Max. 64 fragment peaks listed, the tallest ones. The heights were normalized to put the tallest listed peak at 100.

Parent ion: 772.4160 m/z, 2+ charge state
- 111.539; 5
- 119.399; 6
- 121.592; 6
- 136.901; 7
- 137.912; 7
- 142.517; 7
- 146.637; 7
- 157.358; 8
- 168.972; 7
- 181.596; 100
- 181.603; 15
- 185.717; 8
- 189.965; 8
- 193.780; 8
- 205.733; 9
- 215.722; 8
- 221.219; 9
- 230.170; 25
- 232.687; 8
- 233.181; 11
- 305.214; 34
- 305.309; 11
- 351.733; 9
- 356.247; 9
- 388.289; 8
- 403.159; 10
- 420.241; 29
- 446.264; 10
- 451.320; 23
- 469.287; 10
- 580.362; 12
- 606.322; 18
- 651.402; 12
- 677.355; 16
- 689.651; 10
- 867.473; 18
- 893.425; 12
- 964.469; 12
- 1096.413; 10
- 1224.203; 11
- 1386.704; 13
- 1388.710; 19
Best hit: (tmtpro)-DWASEAEK(tmtpro) (very strong, 99%)
Calculated monoisotopic mass: 1542.8175 Da
Precursor error: -0.0 ppm
Matched intensity: 32%
Cleavages seen: 6 of 7
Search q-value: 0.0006
Taxon: Mus musculus
Residues the ladder does not order: S4-E5
Fragment assignments:
* 305.214 = tag ion
* 420.241 = b(1)
* 451.320 = y(1)
* 606.322 = b(2)
* 867.473 = y(5)
* 677.355 = b(3)
* 580.362 = y(2)
* 893.425 = b(5)
* 964.469 = b(6)
* 651.402 = y(3)

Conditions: The sample was prepared from Mus musculus. Sample conditions: material: liver; mixed channels: liver from 8 mouse strains (129S1/SvImJ, A/J, C57BL/6J, CAST/EiJ, NOD/ShiLtJ, NZO/HlLtJ, PWK/PhJ, WSB/EiJ). Digestion enzyme: trypsin. The mass spectrometer used was Orbitrap Eclipse, with HCD as the fragmentation method.